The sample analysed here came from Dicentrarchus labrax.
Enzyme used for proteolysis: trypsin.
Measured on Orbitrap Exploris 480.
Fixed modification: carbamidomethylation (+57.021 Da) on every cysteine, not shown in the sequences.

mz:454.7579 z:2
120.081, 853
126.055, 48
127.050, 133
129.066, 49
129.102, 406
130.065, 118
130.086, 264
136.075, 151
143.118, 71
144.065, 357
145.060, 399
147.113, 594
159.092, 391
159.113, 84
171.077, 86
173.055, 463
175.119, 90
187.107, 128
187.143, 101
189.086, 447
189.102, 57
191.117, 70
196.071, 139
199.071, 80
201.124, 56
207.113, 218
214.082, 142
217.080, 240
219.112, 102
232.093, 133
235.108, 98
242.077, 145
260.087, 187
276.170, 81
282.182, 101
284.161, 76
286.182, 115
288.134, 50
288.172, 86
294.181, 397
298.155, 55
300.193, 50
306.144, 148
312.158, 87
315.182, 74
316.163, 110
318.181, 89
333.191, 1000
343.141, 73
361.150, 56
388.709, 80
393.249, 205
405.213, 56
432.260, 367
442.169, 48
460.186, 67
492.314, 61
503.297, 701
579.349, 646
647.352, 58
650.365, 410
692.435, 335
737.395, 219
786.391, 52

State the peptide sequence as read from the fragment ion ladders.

With a charge of 2+, the precursor at m/z 454.7579 amounts to 907.501 Da as a neutral molecule.

We read the y series from the C-terminus, starting from water plus a proton (19.018):
y1 147.113: +128.095 = K
y2 294.181: +147.068 = F
y3 393.249: +99.068 = V
y4 492.314: +99.065 = V
y5 579.349: +87.035 = S
y6 692.435: +113.086 = L/I
Last y ion to whole peptide (MH+): 216.07 = a gap that fits D + T, or E + S (order open)

So far the sequence reads [gap 216.07]LSVVFK, with masses in place of the unread parts. L = Leu or Ile.

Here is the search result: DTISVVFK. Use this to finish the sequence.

216.07 = DT (calculated 216.075)
Whole peptide: calculated 907.501 Da, measured 907.501.

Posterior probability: 0.99
Peak identities:
m/z 120.081: imm. F
m/z 129.102: y1-H2O
m/z 130.086: y1-NH3
m/z 147.113: y1
m/z 189.086: a2
m/z 199.071: b2-H2O
m/z 217.080: b2
m/z 276.170: y2-H2O
m/z 282.182: int ISV-H2O
m/z 294.181: y2
m/z 300.193: int ISV
m/z 312.158: b3-H2O
m/z 393.249: y3
m/z 492.314: y4
m/z 579.349: y5
m/z 692.435: y6